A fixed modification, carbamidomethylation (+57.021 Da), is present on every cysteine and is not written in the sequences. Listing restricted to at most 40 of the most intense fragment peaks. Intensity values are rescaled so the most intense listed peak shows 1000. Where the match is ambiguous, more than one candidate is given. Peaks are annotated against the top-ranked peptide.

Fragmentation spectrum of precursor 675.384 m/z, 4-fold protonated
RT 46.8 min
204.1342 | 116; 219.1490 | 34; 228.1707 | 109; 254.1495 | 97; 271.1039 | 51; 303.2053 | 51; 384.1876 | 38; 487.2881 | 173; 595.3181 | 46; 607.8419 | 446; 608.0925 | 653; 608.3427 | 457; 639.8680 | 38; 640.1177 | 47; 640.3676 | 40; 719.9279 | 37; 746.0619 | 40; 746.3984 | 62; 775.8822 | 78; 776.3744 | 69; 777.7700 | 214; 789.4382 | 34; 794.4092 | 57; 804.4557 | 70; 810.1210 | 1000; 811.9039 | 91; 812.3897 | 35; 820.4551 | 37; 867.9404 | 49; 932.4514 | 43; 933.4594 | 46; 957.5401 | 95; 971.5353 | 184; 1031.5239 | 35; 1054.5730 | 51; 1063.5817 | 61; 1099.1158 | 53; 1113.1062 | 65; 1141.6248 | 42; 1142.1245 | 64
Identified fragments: y2 = 204.1342; y3 = 303.2053; y5 = 487.2881; y15^2 = 719.9279; y17^2 = 820.4551; y23^3 = 777.7700; y24^3 = 810.1210; y24^4 = 607.8419; y25^4 = 639.8680; b2-NH3 = 254.1495; y24^4 iso1 = 608.0925; y24^4 iso2 = 608.3427; y25^4 iso1 = 640.1177; y25^4 iso2 = 640.3676
Match: (carb)-VKPPVRNPQNSTVLARGPASVPSVGK 0.90
Elemental formula: C117H200N38O35
Explained intensity: 68%
Protein's organism: Homo sapiens
Precursor neutral mass: 2697.507 Da

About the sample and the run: The sample material stems from Homo sapiens. Recorded for this sample: strain: U2OS; treatment: hydroxyurea; time: 24 h; extract: His10-SUMO-2 conjugate purification (denaturing). Enzyme used for proteolysis: trypsin. MS2 fragmentation method: HCD.